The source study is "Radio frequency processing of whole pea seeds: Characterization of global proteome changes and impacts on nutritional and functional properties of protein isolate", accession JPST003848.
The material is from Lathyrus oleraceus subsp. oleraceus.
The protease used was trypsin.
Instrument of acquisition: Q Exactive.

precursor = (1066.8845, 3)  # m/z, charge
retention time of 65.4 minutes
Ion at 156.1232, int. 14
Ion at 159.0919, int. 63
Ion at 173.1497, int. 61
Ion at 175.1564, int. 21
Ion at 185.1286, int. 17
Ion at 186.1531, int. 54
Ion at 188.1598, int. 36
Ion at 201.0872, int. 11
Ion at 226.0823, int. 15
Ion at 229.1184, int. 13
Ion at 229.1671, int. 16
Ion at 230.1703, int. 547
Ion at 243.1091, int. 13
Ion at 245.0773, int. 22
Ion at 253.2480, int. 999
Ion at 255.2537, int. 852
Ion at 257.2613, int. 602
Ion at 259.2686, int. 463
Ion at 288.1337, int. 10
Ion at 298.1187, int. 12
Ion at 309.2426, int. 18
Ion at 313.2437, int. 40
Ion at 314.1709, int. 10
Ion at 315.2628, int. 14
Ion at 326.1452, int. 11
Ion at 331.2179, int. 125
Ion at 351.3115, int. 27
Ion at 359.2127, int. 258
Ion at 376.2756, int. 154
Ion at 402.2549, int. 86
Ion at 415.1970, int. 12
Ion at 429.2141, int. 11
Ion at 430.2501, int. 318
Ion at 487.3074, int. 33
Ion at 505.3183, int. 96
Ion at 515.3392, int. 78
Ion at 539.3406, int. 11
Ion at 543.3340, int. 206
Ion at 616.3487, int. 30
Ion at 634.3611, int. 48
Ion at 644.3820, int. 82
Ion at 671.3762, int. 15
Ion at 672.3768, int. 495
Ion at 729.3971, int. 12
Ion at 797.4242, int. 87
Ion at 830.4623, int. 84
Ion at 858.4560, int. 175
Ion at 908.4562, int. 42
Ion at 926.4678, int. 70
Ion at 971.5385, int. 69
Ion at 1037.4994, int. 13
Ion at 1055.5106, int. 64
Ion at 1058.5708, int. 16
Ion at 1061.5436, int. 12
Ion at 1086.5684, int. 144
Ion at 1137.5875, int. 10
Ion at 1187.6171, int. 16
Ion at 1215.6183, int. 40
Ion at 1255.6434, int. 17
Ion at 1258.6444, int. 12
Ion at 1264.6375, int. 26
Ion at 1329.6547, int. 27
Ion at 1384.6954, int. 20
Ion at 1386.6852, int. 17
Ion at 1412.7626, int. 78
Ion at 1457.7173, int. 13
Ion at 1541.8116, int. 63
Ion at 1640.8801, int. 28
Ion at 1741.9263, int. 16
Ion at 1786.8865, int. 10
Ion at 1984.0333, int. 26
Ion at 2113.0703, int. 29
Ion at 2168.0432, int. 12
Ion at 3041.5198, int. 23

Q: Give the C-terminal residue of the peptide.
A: K, lysine.

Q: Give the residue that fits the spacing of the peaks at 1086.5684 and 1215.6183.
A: The distance between the peaks is 129.0499, which fits the residue mass of glutamate (E), 129.0426.

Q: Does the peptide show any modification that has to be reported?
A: Yes. What should be reported: a TMT 6/10/11-plex tag on the N-terminus, a TMT 6/10/11-plex tag on K14 and a TMT 6/10/11-plex tag on K20.

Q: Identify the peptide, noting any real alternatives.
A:
1) [TMT6plex]-EALEWLDENQTVEK[TMT6plex]EEYEEK[TMT6plex] (0.99)

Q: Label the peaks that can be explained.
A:
159.0919: Imm-W
185.1286: int AL
229.1184: int LD
230.1703: tag ion
243.1091: int NQ
245.0773: int DE
314.1709: int ALE
331.2179: a1
359.2127: b1
376.2756: y1
402.2549: a2
415.1970: int WLD
429.2141: int LEW
430.2501: b2
487.3074: y2-18
505.3183: y2
515.3392: a3
543.3340: b3
616.3487: y3-18
634.3611: y3
644.3820: a4
672.3768: b4
797.4242: y4
830.4623: a5
858.4560: b5
908.4562: y5-18
926.4678: y5
971.5385: b6
1037.4994: y6-18
1055.5106: y6
1058.5708: a7
1086.5684: b7
1187.6171: a8
1215.6183: b8
1329.6547: b9
1412.7626: y7
1457.7173: b10
1541.8116: y8
1640.8801: y9
1741.9263: y10
1984.0333: y12
2113.0703: y13

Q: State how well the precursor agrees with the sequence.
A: +2.9 ppm, based on a calculated m/z of 1066.8814.

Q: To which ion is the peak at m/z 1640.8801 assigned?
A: m/z 1640.8801 is due to y9, that is, the last 9 residues (VEKEEYEEK), charge 1+.

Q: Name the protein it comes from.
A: Luminal-binding protein 4 (KIW84_070671, A0A9D4ZUR5, Pisum sativum), residues 622 to 641.

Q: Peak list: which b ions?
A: b1, b2, b3, b4, b5, b6, b7, b8, b9 and b10.